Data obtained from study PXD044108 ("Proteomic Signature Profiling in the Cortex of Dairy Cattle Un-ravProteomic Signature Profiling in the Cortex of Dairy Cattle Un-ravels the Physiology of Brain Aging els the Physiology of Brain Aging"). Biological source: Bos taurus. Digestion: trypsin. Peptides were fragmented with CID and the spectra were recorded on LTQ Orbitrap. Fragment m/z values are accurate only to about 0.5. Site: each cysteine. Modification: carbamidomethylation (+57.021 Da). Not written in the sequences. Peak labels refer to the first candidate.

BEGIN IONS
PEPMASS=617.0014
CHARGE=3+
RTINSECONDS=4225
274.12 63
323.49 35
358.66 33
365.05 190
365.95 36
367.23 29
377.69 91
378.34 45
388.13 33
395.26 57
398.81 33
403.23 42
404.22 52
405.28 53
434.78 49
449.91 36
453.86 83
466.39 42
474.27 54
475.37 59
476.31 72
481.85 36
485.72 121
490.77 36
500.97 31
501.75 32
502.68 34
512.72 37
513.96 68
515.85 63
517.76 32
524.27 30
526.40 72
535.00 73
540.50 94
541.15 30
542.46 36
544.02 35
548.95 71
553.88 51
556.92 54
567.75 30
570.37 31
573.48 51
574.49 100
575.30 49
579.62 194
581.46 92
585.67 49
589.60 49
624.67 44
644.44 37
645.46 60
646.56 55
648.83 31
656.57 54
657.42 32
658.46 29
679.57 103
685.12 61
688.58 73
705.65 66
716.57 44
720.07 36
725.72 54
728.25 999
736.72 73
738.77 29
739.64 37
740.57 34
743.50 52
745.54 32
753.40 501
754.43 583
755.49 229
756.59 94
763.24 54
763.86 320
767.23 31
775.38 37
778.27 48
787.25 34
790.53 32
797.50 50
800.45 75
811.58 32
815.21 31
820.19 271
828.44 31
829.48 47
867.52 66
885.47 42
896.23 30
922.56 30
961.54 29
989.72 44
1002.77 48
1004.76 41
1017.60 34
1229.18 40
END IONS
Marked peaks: 274.12 [y2+] | 679.57 [y13++] | 728.25 [y14++] | 485.72 [y14+++] | 763.86 [y15++] | 820.19 [y16++] | 395.26 [b4+] | 754.43 [y15-H2O++] | 377.69 [y6++ or b8++] | 579.62 [y17+++ or b6+] | 753.40 [y6+ or b8+]
Candidate sequences:
1. LPIAPSSSQGGTEPRPVR - 0.95
Elemental formula: C79H133N25O26
Matched intensity: 42%
Backbone bonds with an ion: 5 of 17
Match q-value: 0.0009
Protein: sn-1-specific diacylglycerol lipase ABHD11 (ABHD11, Q3SZ73)
Protein positions: 25-42
Protein's organism: Bos taurus
Measured neutral mass: 1847.982 Da